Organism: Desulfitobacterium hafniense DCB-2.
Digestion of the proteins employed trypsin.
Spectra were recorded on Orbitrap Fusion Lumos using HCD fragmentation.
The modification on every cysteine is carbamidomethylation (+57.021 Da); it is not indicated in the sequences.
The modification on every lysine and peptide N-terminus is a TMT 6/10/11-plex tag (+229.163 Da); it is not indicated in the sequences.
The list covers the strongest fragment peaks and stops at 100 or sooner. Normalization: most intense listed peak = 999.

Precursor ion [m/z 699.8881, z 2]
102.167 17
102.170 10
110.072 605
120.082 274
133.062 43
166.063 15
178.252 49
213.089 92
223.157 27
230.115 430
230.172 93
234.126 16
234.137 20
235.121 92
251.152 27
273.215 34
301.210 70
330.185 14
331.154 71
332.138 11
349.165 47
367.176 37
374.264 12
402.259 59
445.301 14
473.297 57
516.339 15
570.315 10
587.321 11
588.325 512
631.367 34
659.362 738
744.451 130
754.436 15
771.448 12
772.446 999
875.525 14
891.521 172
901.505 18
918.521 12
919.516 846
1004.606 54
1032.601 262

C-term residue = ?
N, that is, asparagine.

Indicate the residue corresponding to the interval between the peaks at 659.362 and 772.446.
That is a gap of 113.084, so it matches leucine or isoleucine (L/I) (residue mass 113.084).

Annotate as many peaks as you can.
mz,ion
772.446,b6
919.516,b7
659.362,b5
110.072,immonium H
588.325,b4
230.115,y2
120.082,immonium F
1032.601,b8
891.521,a7
744.451,a6
230.172,intact tag
235.121,HP internal
213.089,y2-NH3
301.210,b1
402.259,b2
473.297,b3
1004.606,a8
349.165,y3-H2O
133.062,y1
367.176,y3
273.215,a1
631.367,a5
223.157,LH-CO internal
251.152,LH internal
901.505,b7-H2O
754.436,b6-H2O
445.301,a3
374.264,a2
570.315,b4-H2O

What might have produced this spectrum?
ATADALFLHPN, confident, 99%

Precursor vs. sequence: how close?
With a calculated m/z of 699.8826, the error comes to +7.9 ppm.

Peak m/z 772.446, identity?
The peak at m/z 772.446 is assigned to b6, which represents the first 6 residues (ATADAL), charge 1+.